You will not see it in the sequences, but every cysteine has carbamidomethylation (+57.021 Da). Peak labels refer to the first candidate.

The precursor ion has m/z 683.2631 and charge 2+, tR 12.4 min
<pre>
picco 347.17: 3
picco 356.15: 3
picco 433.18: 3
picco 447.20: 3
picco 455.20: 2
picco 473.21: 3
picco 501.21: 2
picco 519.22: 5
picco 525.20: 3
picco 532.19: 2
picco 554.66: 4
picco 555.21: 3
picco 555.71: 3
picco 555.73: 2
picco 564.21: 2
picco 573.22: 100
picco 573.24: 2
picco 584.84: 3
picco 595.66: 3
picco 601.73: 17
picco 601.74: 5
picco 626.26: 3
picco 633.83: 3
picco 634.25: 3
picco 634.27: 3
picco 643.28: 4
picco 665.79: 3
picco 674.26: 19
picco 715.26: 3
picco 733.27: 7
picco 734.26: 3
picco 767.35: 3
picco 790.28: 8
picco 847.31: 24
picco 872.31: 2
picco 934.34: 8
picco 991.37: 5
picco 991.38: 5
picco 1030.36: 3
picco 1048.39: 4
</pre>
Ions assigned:
* 634.27 = y5
* 573.22 = y9 2+
* 564.21 = y9-H2O 2+
* 674.26 = parent-H2O 2+
Candidate peptides: {"GYNS[Phospho]VMNESER": "45%", "GYNSVMNES[Phospho]ER": "10%", "another sequence or form": "45%"}

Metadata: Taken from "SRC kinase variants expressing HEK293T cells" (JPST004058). The sample analysed here came from Homo sapiens. Experimental condition: strain: HEK293T; material: cell lysate; extract: TiO2 phosphopeptide enrichment. Digested with trypsin.